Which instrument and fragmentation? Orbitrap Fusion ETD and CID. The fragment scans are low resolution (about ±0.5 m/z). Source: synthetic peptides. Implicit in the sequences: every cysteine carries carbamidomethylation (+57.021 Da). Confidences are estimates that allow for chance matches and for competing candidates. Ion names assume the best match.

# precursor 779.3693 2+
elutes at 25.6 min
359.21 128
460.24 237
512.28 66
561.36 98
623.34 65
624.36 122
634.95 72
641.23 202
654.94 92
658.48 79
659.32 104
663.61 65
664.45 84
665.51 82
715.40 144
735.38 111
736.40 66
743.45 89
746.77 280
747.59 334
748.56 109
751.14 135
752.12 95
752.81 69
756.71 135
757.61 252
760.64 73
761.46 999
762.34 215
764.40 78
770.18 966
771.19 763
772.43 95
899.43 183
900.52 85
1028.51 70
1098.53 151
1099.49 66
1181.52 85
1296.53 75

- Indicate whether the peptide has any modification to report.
  Yes: cyclisation to pyroglutamate on the N-terminus.

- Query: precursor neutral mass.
  1556.724 Da, from (m/z − 1.00728) × 2.

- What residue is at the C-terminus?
  K = lysine.

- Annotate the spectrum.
  - 359.21: y3 +PDK
- 460.24: y4 +T
- 561.36: y5 +T
- 899.43: y8 +QPL
- 1028.51: y9 +E
- 659.32: b6
- 1098.53: b10
- 1296.53: b12 +TP
- 512.28: b5-H2O
- 641.23: b6-H2O
- 1181.52: b11-H2O
- 770.18: precursor-H2O++
- 900.52: y8 13C
- 1099.49: b10 13C

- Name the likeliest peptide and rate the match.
  [-17.0265]-QETSTEQPLTTPDK
Confidence in the match: firm, 99%
Next best: nothing close

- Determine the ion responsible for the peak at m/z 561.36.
  The signal at m/z 561.36 corresponds to y5, namely the last 5 residues (TTPDK), charge 1+.

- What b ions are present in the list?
  b6, b10 and b12.